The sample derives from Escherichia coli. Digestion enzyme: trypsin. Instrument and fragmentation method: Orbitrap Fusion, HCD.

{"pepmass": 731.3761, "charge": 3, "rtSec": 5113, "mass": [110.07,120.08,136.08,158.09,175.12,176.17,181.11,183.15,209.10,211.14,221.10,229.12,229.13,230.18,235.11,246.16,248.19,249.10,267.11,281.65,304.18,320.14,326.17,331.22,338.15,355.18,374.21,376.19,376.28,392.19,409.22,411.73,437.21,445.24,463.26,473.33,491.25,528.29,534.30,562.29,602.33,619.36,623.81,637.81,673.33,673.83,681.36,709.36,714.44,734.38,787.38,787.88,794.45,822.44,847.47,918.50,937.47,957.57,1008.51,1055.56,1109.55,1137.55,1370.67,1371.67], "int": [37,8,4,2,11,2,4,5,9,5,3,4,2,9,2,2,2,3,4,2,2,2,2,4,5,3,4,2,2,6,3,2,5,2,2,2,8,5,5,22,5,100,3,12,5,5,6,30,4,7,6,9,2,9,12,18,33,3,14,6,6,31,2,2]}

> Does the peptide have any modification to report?
Yes, it bears a TMT 6/10/11-plex tag on the N-terminus and carbamidomethylation on C2.

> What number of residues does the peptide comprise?
It has 17 residues.

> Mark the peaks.
imm(H): 110.07
imm(F): 120.08
imm(Y): 136.08
y(1)-NH3+: 158.09
y(1)+: 175.12
int HA-CO: 181.11
int PI-CO: 183.15
int HA: 209.10
int PI: 211.14
int ID: 229.12
y(2)-NH3+: 229.13
int YA: 235.11
y(2)+: 246.16
int EH-H2O: 249.10
int EH: 267.11
int AEH-H2O: 320.14
int LDP: 326.17
b(1)+: 331.22
int AEH: 338.15
int PIY: 374.21
int FID: 376.19
y(3)-NH3+: 392.19
y(3)+: 409.22
int HALD: 437.21
int PIYA: 445.24
a(2)+: 463.26
b(2)+: 491.25
y(9)++: 528.29
a(3)+: 534.30
b(3)+: 562.29
y(5)-NH3+: 602.33
y(5)+: 619.36
b(9)++: 637.81
b(10)++: 673.33
b(10)++ isotope: 673.83
a(4)+: 681.36
b(4)+: 709.36
y(6)+: 734.38
b(12)++: 787.38
b(12)++ isotope: 787.88
a(5)+: 794.45
b(5)+: 822.44
y(7)+: 847.47
y(8)+: 918.50
b(6)+: 937.47
b(7)+: 1008.51
y(9)+: 1055.56
a(8)+: 1109.55
b(8)+: 1137.55
y(12)+: 1370.67
y(12)+ isotope: 1371.67

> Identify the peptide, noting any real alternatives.
[+229.1629]-TC[+57.0215]AFIDAEHALDPIYAR
Probability correct: 99%
Close rivals: none close

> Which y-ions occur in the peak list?
y1, y2, y3, y5, y6, y7, y8, y9 and y12.

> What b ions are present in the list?
b1, b2, b3, b4, b5, b6, b7, b8, b9, b10 and b12.